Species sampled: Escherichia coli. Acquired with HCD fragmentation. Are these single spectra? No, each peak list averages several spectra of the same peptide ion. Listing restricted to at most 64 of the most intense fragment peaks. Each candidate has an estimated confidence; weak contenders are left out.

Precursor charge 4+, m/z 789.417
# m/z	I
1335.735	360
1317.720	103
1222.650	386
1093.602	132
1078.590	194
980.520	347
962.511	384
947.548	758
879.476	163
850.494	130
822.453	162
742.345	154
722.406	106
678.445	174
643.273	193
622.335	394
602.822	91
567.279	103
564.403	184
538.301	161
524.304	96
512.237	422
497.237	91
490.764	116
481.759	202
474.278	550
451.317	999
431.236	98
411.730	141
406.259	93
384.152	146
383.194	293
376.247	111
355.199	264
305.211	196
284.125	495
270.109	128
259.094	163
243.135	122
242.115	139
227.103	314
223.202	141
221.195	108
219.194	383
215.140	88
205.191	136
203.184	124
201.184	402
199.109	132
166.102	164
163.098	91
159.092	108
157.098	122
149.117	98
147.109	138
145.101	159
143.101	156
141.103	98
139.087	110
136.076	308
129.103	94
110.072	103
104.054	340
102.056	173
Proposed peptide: (+304.21)-TTDVTGTIELPEGVEMVMPGDNIK(+304.21)
ID confidence: near certain, 99%
Monoisotopic mass: 3153.6399 Da | Matched intensity: 65% | Bond coverage: 14 of 23
Fragment annotation: y1 at 451.317, y6 at 947.548, y6(2+) at 474.278, int PEG at 284.125, int PEGVE at 512.237, b3 at 622.335, b9 at 1222.650, b7-H2O at 962.511, b10 at 1335.735, b7 at 980.520, Imm-M at 104.054, int PE at 227.103, int PEGV at 383.194, cleaved tag at 305.211, y7 at 1078.590, int PEGVEM at 643.273, y2 at 564.403, y3 at 678.445, Imm-E at 102.056, b6 at 879.476, b5 at 822.453, int PGDN at 384.152, b8 at 1093.602, int PE-CO at 199.109, y5 at 850.494, int PGD at 270.109, int IE at 243.135, int GV at 157.098, b10-H2O at 1317.720, int GV-CO at 129.103, b1 at 406.259, int PGDNI at 497.237, int TI at 215.140